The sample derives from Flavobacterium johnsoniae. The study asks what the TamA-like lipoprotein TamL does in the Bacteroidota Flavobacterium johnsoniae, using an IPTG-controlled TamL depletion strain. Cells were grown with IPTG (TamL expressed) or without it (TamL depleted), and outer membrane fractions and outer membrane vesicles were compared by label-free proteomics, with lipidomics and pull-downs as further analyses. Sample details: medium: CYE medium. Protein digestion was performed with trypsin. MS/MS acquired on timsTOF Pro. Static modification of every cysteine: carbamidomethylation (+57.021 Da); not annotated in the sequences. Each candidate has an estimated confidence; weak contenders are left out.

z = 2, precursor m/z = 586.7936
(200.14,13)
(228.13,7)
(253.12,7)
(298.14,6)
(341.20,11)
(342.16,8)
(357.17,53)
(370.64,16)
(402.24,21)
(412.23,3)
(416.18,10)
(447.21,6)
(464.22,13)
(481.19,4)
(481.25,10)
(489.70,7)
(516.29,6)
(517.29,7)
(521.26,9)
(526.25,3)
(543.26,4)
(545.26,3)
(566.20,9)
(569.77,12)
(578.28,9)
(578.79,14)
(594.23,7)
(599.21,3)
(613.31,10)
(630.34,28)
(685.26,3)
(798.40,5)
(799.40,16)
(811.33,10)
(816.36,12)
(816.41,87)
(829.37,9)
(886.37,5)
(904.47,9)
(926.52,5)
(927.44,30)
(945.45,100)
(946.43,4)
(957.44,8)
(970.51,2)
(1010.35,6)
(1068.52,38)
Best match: NLEWNNGAVR
ID confidence: 99%
Mods: none
Formula: C50H77N17O16
Monoisotopic mass: 1171.5734 Da
Precursor mass error: -0.7 ppm
Intensity explained: 60%
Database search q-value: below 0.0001
Measured neutral mass: 1171.573 Da
Order not shown by the fragments: N1-L2, G7-R10
Peaks accounted for: y4 = 402.24 | y5 = 516.29 | y6 = 630.34 | y7 = 816.41 | y8 = 945.45 | b2 = 228.13 | b3 = 357.17 | b4 = 543.26 | y6-17 = 613.31 | y8-18 = 927.44 | y8-18(2+) = 464.22 | y9-17(2+) = 521.26 | b7-17 = 811.33 | a2 = 200.14 | precursor-17(2+) = 578.28